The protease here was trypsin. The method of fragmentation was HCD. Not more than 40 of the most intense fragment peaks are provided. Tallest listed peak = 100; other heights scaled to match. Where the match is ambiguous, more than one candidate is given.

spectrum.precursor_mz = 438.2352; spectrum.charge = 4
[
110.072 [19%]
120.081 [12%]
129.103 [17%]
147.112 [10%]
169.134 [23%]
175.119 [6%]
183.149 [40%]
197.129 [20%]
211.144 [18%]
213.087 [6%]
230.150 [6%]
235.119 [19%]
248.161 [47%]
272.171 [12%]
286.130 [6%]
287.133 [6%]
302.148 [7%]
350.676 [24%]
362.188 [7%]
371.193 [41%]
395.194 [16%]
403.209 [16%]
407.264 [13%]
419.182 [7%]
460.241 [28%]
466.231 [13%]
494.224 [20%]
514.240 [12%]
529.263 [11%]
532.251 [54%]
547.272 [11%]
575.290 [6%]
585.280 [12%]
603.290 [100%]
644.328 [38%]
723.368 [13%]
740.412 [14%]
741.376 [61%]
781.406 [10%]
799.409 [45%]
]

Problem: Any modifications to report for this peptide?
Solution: No, none.

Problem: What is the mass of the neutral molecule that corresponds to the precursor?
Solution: The neutral mass is 1748.912 Da, from (m/z − 1.00728) × 4.

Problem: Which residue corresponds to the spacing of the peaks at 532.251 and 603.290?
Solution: Difference 71.039, in line with alanine (A) (residue mass 71.037).

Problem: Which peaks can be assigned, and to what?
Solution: 110.072 imm(H); 129.103 y_1-H2O; 147.112 y_1; 169.134 internal PV-CO; 183.149 internal PI-CO; 197.129 internal PV; 211.144 internal PI; 213.087 internal PD; 230.150 y_2-H2O; 235.119 b_2; 248.161 y_2; 302.148 b_6^2; 350.676 b_7^2; 362.188 y_7-H2O^2; 371.193 y_7^2; 395.194 internal PPAE; 403.209 b_4; 407.264 internal PVPI; 460.241 y_4; 466.231 internal PPAEA; 494.224 internal PPSPD; 514.240 b_5-H2O; 529.263 y_5-H2O; 532.251 b_5; 547.272 y_5; 575.290 a_6; 585.280 b_6-H2O; 603.290 b_6; 644.328 y_6; 723.368 y_7-H2O; 741.376 y_7; 781.406 b_8-H2O; 799.409 b_8

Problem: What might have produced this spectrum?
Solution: HPPAEAPVPIPPSPDTK
Confidence in the match: confident

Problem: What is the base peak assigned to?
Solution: What appears at m/z 603.290 is b_6, namely the first 6 residues (HPPAEA), charge 1+.

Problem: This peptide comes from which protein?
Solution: Serine/threonine-protein kinase STK11 (STK11, Q15831), residues 313 to 329.